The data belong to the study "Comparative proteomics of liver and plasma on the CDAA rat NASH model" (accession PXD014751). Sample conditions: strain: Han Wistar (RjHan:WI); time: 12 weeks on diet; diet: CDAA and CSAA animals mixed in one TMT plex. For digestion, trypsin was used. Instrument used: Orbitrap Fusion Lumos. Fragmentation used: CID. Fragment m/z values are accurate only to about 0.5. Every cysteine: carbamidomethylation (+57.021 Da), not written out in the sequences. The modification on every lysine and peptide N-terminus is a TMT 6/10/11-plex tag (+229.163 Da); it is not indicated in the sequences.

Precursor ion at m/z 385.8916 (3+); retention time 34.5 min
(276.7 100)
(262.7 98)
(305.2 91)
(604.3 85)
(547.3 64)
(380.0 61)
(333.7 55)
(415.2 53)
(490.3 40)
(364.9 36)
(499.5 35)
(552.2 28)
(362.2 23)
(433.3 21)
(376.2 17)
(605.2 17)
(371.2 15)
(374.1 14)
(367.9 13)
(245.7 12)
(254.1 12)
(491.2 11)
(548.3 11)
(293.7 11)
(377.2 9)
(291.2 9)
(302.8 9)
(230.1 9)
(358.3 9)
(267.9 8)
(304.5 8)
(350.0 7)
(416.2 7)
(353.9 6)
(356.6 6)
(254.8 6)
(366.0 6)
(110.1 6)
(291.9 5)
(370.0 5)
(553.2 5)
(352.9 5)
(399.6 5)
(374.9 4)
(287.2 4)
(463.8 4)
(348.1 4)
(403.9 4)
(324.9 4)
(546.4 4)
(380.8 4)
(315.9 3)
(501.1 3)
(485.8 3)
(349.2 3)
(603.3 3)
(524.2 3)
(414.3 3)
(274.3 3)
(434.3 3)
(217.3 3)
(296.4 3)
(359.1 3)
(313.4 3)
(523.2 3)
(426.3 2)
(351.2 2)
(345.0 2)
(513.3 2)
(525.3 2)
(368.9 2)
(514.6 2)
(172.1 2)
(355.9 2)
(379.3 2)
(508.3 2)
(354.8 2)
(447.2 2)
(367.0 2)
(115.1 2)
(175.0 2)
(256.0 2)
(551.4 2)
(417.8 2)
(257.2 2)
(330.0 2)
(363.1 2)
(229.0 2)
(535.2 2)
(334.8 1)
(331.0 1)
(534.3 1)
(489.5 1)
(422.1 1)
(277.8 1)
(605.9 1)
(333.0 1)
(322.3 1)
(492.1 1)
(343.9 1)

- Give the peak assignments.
  y1 +K 376.2, y2 +G 433.3, y3 +G 490.3, y3++ 245.7, y4 +G 547.3, y5 +G 604.3, y5++ 302.8, y6++ +H 371.2, b1 +G 287.2, b2 +Q 415.2, b3 +H 552.2, b3++ 276.7, b4++ +G 305.2, b5++ +G 333.7, b6++ +G 362.2, y1-H2O 358.3, precursor-H2O+++ 380.0, Imm-H 110.1, y1-H2O M+1 359.1, b2 M+1 416.2, y2 M+1 434.3, y3 M+1 491.2, y4 M+1 548.3, b3 M+1 553.2, y5 M+1 605.2

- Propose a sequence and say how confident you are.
  GQHGGGGK, probability 0.99

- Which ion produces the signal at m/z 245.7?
  Assignment for m/z 245.7: y3++, i.e. the last 3 residues (GGK), charge 2+.